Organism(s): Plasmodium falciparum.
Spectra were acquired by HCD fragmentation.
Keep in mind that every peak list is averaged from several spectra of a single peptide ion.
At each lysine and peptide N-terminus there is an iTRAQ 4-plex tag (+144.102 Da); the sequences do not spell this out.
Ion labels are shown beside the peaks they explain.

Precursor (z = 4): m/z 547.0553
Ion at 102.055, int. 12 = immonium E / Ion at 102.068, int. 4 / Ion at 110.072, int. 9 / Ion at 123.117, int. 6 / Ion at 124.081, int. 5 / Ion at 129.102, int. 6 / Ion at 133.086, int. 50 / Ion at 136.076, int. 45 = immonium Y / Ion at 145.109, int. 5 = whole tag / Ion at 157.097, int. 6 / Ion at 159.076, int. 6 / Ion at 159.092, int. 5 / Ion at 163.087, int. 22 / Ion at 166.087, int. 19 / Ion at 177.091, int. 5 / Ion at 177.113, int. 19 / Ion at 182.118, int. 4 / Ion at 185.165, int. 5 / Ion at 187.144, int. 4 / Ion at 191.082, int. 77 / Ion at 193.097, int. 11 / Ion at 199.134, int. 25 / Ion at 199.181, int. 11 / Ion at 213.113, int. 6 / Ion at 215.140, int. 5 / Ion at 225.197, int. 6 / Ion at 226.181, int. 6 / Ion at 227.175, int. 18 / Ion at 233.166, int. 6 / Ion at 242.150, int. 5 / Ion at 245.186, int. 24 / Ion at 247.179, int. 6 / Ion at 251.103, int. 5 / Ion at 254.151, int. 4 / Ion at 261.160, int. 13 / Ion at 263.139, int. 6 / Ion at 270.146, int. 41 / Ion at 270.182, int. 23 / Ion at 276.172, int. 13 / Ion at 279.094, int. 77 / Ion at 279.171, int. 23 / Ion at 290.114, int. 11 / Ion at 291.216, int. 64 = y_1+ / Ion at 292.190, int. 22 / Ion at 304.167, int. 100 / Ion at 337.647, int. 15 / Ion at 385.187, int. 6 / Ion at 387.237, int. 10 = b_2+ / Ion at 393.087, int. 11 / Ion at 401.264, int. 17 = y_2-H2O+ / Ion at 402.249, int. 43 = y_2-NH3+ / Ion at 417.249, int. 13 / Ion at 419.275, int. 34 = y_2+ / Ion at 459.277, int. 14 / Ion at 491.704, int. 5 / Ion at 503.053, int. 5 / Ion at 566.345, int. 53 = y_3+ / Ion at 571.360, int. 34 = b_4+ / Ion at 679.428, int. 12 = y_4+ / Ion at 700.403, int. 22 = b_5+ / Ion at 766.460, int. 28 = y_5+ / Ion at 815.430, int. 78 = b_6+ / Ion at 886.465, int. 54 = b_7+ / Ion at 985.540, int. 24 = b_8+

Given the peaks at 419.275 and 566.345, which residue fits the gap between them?
Here the gap is 147.070, a match for phenylalanine (F) with its residue mass of 147.068.

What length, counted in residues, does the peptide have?
It has 17 residues.

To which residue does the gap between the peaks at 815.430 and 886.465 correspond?
Peak-to-peak difference 71.035; matches alanine (A), residue mass 71.037.

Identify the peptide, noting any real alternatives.
- LEALEDAVLTGYSLFQK, probability 99%

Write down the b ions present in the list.
b2, b4, b5, b6, b7 and b8.

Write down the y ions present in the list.
y1, y2, y3, y4 and y5.